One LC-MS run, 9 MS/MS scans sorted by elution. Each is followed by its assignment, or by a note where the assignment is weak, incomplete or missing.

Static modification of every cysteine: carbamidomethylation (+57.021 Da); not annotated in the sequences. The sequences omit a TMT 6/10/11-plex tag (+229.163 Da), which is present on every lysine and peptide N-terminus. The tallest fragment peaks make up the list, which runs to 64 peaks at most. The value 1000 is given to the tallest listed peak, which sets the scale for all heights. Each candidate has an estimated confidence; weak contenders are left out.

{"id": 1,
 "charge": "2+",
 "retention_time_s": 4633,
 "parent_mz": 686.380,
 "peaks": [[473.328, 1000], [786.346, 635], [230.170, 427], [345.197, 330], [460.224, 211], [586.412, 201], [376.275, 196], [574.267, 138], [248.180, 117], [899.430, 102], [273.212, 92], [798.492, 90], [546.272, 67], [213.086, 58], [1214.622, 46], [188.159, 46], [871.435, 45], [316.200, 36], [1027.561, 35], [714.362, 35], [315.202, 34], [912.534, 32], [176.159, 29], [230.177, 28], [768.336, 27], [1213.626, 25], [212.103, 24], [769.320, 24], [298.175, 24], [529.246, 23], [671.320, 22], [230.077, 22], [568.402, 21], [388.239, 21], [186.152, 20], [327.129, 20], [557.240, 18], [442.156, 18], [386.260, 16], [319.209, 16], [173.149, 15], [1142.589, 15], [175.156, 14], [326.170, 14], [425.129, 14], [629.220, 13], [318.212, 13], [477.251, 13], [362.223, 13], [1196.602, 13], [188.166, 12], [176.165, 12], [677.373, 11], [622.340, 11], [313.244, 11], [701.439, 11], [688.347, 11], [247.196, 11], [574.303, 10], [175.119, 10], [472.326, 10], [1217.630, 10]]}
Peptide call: N(deam)DNPDIPK
Confidence: 0.99
Explained intensity: 82%
Assigned peaks: 212.103 (int(NP)) | 213.086 (int(PD)) | 230.077 (int(DN)) | 230.170 (cleaved tag) | 326.170 (int(PDI)) | 327.129 (int(DNP)) | 345.197 (b(1)) | 376.275 (y(1)) | 442.156 (int(DNPD)) | 460.224 (b(2)) | 473.328 (y(2)) | 546.272 (a(3)) | 557.240 (b(3)-NH3) | 568.402 (y(3)-H2O) | 574.267 (b(3)) | 586.412 (y(3)) | 671.320 (b(4)) | 677.373 (precursor-H2O 2+) | 701.439 (y(4)) | 768.336 (b(5)-H2O) | 769.320 (b(5)-NH3) | 786.346 (b(5)) | 798.492 (y(5)) | 871.435 (a(6)) | 899.430 (b(6)) | 912.534 (y(6)) | 1027.561 (y(7))

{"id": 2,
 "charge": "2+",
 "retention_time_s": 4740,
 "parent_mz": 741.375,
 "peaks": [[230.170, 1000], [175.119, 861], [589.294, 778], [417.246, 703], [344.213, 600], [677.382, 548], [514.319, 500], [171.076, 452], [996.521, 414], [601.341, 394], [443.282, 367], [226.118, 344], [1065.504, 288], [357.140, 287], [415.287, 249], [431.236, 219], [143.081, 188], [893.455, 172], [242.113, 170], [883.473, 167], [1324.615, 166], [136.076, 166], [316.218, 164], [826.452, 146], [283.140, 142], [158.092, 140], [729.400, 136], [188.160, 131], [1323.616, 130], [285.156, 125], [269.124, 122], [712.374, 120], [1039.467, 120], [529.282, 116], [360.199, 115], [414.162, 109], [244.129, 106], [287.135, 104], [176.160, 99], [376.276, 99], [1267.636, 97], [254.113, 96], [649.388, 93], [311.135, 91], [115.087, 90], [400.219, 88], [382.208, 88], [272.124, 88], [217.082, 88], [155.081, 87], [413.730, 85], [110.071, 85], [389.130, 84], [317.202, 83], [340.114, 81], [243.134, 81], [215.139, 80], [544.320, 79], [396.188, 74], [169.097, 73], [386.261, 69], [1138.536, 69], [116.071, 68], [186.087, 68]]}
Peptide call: NVAYTDGDLER
Confidence: 0.99
Explained intensity: 55%; Termini: one end was not made by the enzyme
Assigned peaks: 136.076 (Y immonium) | 158.092 (y(1)-NH3) | 175.119 (y(1)) | 215.139 (int(LE-CO)) | 217.082 (int(TD)) | 230.170 (cleaved tag) | 243.134 (int(LE)) | 287.135 (y(2)-NH3) | 316.218 (a(1)) | 344.213 (b(1)) | 389.130 (int(TDGD)) | 400.219 (y(3)-NH3) | 415.287 (a(2)) | 417.246 (y(3)) | 443.282 (b(2)) | 514.319 (b(3)) | 589.294 (y(5)) | 649.388 (a(4)) | 677.382 (b(4)) | 893.455 (b(6)) | 1039.467 (y(9)) | 1065.504 (b(8)) | 1138.536 (y(10))

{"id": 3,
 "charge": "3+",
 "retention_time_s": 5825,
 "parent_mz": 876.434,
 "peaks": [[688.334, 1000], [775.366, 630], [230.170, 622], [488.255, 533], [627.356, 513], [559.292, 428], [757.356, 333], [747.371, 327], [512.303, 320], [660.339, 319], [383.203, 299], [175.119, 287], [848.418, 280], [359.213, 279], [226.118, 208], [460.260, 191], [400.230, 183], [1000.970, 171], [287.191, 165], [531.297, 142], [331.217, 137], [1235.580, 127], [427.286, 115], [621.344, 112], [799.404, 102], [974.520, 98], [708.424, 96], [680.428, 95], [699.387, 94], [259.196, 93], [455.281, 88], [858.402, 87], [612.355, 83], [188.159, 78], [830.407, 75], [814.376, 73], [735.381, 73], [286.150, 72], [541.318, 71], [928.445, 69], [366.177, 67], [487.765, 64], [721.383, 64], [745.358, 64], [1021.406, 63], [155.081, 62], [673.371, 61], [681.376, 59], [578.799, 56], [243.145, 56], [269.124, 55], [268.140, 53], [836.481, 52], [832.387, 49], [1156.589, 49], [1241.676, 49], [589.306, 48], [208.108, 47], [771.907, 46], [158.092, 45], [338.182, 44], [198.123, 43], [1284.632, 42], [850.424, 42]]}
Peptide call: GPAGPVQGSPGLAETEEGDVQPQR, carrying a sodium ion in place of a proton (+21.982 Da) at an undetermined site
Confidence: 0.40
Assigned peaks: 158.092 (y(1)-NH3) | 175.119 (y(1)) | 226.118 (int(PAG)) | 230.170 (cleaved tag) | 259.196 (a(1)) | 286.150 (y(2)-NH3) | 287.191 (b(1)) | 383.203 (y(3)-NH3) | 400.230 (y(3)) | 427.286 (a(3)) | 455.281 (b(3)) | 512.303 (b(4)) | 627.356 (y(5)) | 680.428 (a(6)) | 708.424 (b(6)) | 799.404 (y(7)) | 836.481 (b(7)) | 928.445 (y(8)) | 1000.970 (y(19)-H2O 2+)

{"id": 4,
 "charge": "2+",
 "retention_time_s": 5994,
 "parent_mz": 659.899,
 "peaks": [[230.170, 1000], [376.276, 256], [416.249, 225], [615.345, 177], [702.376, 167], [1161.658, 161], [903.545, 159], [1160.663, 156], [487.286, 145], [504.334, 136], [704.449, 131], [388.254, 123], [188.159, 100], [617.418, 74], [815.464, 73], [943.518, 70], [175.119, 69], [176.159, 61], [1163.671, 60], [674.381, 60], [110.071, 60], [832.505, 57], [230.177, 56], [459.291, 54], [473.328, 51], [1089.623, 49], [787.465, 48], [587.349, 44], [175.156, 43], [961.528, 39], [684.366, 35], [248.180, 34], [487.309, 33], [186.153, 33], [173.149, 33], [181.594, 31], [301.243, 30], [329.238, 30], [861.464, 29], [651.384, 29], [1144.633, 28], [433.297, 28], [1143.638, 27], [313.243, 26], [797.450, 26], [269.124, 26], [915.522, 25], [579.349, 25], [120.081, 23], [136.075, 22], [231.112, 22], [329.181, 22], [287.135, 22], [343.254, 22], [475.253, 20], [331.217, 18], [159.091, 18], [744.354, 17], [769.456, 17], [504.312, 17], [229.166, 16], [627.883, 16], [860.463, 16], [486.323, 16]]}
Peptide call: WAQSLQK
Confidence: 0.99
Explained intensity: 69%; Termini: one end was not made by the enzyme
Assigned peaks: 159.091 (W immonium) | 230.170 (cleaved tag) | 269.124 (int(AQS-H2O)) | 287.135 (int(AQS)) | 329.181 (int(QSL)) | 376.276 (y(1)) | 388.254 (a(1)) | 416.249 (b(1)) | 459.291 (a(2)) | 486.323 (y(2)-H2O) | 487.286 (b(2)) | 487.309 (y(2)-NH3) | 504.334 (y(2)) | 587.349 (a(3)) | 615.345 (b(3)) | 617.418 (y(3)) | 651.384 (precursor-NH3 2+) | 674.381 (a(4)) | 684.366 (b(4)-H2O) | 702.376 (b(4)) | 704.449 (y(4)) | 787.465 (a(5)) | 797.450 (b(5)-H2O) | 815.464 (b(5)) | 832.505 (y(5)) | 903.545 (y(6)) | 915.522 (a(6)) | 943.518 (b(6))

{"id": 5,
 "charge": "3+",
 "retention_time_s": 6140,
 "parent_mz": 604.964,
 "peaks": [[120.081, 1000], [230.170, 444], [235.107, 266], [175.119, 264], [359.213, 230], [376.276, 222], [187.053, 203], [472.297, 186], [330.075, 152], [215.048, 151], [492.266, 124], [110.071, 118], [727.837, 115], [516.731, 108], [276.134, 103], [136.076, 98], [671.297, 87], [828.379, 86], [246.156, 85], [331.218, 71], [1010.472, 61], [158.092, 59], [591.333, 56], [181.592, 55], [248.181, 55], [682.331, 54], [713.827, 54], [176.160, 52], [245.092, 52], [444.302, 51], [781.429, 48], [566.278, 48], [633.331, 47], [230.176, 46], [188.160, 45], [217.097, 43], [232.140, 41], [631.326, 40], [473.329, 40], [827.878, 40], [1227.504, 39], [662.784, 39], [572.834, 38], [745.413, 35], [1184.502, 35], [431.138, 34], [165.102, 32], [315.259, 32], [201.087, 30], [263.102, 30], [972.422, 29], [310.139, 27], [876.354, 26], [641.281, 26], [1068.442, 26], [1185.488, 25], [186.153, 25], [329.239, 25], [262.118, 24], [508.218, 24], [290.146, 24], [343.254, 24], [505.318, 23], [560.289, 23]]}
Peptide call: ELPPDQAEYCIAR plus a sodium ion in place of a proton (+21.982 Da), site not determined
Confidence: 0.90
Protein match: Actinin, alpha 4 (ACTN4, A0A0B8S0C5)
Assigned peaks: 136.076 (Y immonium) | 158.092 (y(1)-NH3) | 175.119 (y(1)) | 230.170 (cleaved tag) | 246.156 (y(2)) | 331.218 (a(1)) | 359.213 (b(1)) | 444.302 (a(2)) | 472.297 (b(2)) | 508.218 (int(YCIA)) | 662.784 (y(11)-NH3 2+) | 671.297 (y(11) 2+) | 682.331 (y(5)) | 727.837 (y(12) 2+) | 1010.472 (y(8)) | 1227.504 (y(10)-NH3)

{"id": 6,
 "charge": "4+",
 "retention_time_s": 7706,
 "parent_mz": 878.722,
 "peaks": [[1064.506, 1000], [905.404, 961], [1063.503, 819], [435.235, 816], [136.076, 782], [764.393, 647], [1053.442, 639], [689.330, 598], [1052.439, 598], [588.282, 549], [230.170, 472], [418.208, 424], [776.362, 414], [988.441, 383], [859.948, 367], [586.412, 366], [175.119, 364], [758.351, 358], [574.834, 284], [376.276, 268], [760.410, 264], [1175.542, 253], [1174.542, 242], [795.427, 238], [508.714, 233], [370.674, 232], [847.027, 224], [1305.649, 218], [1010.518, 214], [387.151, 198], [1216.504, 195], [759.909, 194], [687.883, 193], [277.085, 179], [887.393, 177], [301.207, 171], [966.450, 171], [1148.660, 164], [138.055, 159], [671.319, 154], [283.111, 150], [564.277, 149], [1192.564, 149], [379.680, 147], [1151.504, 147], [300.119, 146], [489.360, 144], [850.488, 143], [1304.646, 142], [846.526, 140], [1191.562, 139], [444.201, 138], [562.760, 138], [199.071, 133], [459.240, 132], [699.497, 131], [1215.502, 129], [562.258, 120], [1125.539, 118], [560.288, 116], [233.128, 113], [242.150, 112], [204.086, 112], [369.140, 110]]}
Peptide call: LRPAPPGTEPESGAELQITLVDCPGHASLIR via the M+1 peak
Confidence: 0.90
Explained intensity: 16%
Assigned peaks: 175.119 (y(1)) | 230.170 (cleaved tag) | 574.834 (b(9) 2+) | 687.883 (b(11) 2+) | 759.909 (b(13) 2+) | 760.410 (b(13) 2+ isotope) | 795.427 (b(14) 2+) | 850.488 (y(8)) | 859.948 (b(15) 2+) | 1010.518 (y(9)) | 1125.539 (y(10)) | 1148.660 (b(9))

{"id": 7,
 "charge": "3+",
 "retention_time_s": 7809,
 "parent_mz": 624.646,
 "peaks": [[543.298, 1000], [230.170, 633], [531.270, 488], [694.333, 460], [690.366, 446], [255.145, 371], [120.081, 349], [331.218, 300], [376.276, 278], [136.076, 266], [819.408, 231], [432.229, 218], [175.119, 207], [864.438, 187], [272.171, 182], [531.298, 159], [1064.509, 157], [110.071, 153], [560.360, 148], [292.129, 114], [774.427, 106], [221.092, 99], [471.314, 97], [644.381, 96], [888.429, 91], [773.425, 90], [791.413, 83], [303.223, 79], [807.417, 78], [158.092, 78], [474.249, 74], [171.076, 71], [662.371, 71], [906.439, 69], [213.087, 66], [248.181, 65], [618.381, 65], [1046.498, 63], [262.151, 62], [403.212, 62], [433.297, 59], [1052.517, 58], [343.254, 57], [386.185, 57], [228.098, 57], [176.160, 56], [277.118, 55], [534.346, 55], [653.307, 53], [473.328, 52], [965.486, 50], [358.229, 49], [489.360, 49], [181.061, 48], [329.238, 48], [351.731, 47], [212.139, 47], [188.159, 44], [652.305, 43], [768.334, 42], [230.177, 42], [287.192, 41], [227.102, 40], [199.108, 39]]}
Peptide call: TPDFESTGLYGAMPR via the M+1 peak
Confidence: 0.99
Explained intensity: 72%; Protein match: Glycine amidinotransferase, mitochondrial (GATM, P50441)
Assigned peaks: 120.081 (F immonium) | 136.076 (Y immonium) | 158.092 (y(1)-NH3) | 175.119 (y(1)) | 213.087 (int(PD)) | 221.092 (int(YG)) | 230.170 (cleaved tag) | 255.145 (y(2)-NH3) | 272.171 (y(2)) | 277.118 (int(FE)) | 292.129 (int(YGA)) | 303.223 (a(1)) | 331.218 (b(1)) | 386.185 (y(3)-NH3) | 403.212 (y(3)) | 474.249 (y(4)) | 531.270 (y(5)) | 543.298 (b(3)) | 662.371 (a(4)) | 690.366 (b(4)) | 694.333 (y(6)) | 791.413 (a(5)) | 807.417 (y(7)) | 819.408 (b(5)) | 864.438 (y(8)) | 888.429 (b(6)-H2O) | 906.439 (b(6)) | 965.486 (y(9)) | 1046.498 (b(8)-H2O) | 1052.517 (y(10)) | 1064.509 (b(8))

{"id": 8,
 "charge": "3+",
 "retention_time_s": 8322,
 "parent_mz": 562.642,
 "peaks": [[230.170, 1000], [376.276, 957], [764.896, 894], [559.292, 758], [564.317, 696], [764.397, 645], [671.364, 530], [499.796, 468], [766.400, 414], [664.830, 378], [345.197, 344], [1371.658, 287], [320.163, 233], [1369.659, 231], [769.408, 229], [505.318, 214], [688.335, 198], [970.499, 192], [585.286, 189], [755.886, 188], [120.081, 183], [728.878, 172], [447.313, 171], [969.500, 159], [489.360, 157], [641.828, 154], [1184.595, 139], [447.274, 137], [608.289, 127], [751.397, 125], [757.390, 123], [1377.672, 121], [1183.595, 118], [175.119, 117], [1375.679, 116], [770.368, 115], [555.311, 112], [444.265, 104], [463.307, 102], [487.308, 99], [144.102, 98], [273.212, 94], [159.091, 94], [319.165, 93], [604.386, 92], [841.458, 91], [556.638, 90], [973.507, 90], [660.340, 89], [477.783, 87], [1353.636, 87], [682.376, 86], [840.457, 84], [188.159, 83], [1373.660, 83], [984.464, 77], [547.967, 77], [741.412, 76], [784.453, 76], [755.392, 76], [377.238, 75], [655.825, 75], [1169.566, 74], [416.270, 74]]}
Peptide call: no confident match

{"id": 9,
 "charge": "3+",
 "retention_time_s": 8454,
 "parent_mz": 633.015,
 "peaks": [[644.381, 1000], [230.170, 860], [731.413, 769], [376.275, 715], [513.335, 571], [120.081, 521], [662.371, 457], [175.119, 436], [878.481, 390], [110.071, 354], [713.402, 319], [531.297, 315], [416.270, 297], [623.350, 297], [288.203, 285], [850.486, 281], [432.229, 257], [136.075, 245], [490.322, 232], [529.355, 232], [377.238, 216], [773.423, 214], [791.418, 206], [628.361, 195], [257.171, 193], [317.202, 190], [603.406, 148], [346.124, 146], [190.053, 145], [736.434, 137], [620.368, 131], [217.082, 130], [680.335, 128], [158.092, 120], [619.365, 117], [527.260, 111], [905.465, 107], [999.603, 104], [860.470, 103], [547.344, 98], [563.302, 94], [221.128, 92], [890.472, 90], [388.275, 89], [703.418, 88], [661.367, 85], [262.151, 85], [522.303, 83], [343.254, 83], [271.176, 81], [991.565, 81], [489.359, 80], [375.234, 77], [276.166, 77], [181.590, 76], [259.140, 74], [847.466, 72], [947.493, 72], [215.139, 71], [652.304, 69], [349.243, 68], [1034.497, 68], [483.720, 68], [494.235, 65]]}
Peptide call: SVLDSFLNYDHK via the M+1 peak
Confidence: 0.99
Explained intensity: 57%; Protein match: Spastic paraplegia 11 (Autosomal recessive) (SPG11, A0A0B8RS88)
Assigned peaks: 110.071 (H immonium) | 120.081 (F immonium) | 136.075 (Y immonium) | 230.170 (cleaved tag) | 257.171 (y(2) 2+) | 317.202 (b(1)) | 376.275 (y(1)) | 388.275 (a(2)) | 416.270 (b(2)) | 513.335 (y(2)) | 529.355 (b(3)) | 628.361 (y(3)) | 644.381 (b(4)) | 703.418 (a(5)) | 713.402 (b(5)-H2O) | 731.413 (b(5)) | 791.418 (y(4)) | 850.486 (a(6)) | 860.470 (b(6)-H2O) | 878.481 (b(6)) | 905.465 (y(5)) | 991.565 (b(7))

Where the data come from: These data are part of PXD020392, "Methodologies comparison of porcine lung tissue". Organism of origin: Sus scrofa domesticus. Protease used: trypsin. Recorded with HCD fragmentation (instrument: Orbitrap Fusion Lumos).